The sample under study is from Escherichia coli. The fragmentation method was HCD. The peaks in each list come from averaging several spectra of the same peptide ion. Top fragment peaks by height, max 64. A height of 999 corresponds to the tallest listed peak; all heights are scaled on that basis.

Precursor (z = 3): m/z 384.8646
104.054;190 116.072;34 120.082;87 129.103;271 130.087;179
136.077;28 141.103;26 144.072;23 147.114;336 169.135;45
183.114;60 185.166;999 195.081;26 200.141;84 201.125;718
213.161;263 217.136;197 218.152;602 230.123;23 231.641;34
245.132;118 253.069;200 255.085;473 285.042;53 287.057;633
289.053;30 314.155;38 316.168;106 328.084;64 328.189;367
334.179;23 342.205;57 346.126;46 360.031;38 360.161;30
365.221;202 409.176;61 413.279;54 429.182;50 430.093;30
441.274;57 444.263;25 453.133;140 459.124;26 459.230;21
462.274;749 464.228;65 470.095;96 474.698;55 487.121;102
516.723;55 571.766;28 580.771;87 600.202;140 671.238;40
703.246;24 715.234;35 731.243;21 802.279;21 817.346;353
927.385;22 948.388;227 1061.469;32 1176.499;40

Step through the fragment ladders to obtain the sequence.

With m/z 384.8646 and charge 3+, the precursor has a neutral mass of 1151.572 Da.

y series, C-terminal residue first, counted from water plus a proton (19.018):
y1 147.114: +128.096 = K
y2 218.152: +71.038 = A
y3 365.221: +147.069 = F
y4 462.274: +97.053 = P
Last y -> MH+ (whole peptide): 690.31 = a stretch that the mass alone does not identify

Take a proton (1.007) as the start and read the b series from the N-terminus:
b2 213.161: +212.154 = a gap that could be L/I + V
b3 328.189: +115.028 = D
b4 441.274: +113.085 = L/I

Across the two ladders, b 441.274 to the complement of y 462.274: 250.04 = a gap that could be C + M(+15.99)

The steps fix {212.154}DL{250.04}PFAK, where a mass stands for residues that they leave open. L stands for leucine or isoleucine, which have the same mass.

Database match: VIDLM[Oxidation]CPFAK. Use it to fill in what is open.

212.154 = VI (calculated 212.152)
250.04 = M[Oxidation]C (calculated 250.045)
Calculated mass 1151.572 Da; observed 1151.572 Da.

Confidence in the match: 99%
Peak identities: 147.114 -> y1+ | 218.152 -> y2+ | 365.221 -> y3+ | 183.114 -> y3++ | 462.274 -> y4+ | 231.641 -> y4++ | 314.155 -> y8+++ | 213.161 -> b2+ | 328.189 -> b3+ | 441.274 -> b4+ | 129.103 -> y1-H2O+ | 130.087 -> y1-NH3+ | 200.141 -> y2-H2O+ | 201.125 -> y2-NH3+ | 444.263 -> y4-H2O+ | 185.166 -> a2+ | 413.279 -> a4+ | 217.136 -> PF-CO internal | 245.132 -> PF internal | 316.168 -> PFA internal | 342.205 -> IDL internal | 104.054 -> M immonium | 120.082 -> F immonium